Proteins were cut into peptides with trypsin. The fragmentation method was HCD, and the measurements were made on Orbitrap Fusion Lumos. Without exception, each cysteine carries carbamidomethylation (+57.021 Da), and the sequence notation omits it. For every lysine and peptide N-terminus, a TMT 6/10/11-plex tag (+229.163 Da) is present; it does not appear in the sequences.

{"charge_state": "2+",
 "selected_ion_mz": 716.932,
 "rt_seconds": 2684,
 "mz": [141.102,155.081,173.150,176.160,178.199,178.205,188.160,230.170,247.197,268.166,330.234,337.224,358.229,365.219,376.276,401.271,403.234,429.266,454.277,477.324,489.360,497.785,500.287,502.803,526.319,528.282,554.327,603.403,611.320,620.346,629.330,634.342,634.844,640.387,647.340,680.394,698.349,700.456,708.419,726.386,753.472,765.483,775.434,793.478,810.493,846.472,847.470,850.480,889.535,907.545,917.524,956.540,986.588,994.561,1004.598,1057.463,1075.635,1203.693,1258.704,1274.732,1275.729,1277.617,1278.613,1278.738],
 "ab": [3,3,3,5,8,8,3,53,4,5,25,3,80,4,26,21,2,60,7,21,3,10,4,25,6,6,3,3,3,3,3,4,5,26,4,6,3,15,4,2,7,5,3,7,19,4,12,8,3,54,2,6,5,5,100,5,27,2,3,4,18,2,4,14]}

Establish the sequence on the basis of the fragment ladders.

The precursor ion (m/z 716.932, charge 2+) has a neutral mass of 1431.849 Da.

y ladder from the C-terminus, baseline water + proton = 19.018:
y1 376.276: +357.258 = K(+229.16)
y2 477.324: +101.048 = T
y3 640.387: +163.063 = Y
y4 753.472: +113.085 = L/I
y5 810.493: +57.021 = G
y6 907.545: +97.052 = P
y7 1004.598: +97.053 = P
y8 1075.635: +71.037 = A
From the last y ion to the whole peptide (MH+): 357.22 = Q with the terminal +229.16

We read the b series from the N-terminus, starting from a proton (1.007):
b1 358.229: +357.222 = Q with the terminal +229.16
b2 429.266: +71.037 = A
b3 526.319: +97.053 = P
b5 680.394: +154.075 = tentatively G + P, order unknown
b6 793.478: +113.084 = L/I
b7 956.540: +163.062 = Y
What remains between the final b ion and the whole peptide (MH+, less water)? 458.31 = tentatively K(+229.16) + T, order unknown

The peptide in the match is QAPPGLYTK, at 1431.849 Da by calculation. Telling L from I takes more than these masses.

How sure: 99%
Fragment assignments: y_1 376.276; y_2 477.324; y_3 640.387; y_4 753.472; y_5 810.493; y_6 907.545; y_6++ 454.277; y_7 1004.598; y_7++ 502.803; y_8 1075.635; b_1 358.229; b_2 429.266; b_3 526.319; b_5 680.394; b_6 793.478; b_7 956.540; y_6-H2O 889.535; y_7-H2O 986.588; a_1 330.234; a_2 401.271; a_6 765.483; precursor-NH3++ 708.419; internal PG 155.081; internal PGL 268.166; internal PPGL 365.219; internal PPGLY 528.282; internal PPGLYT 629.330; whole tag 230.170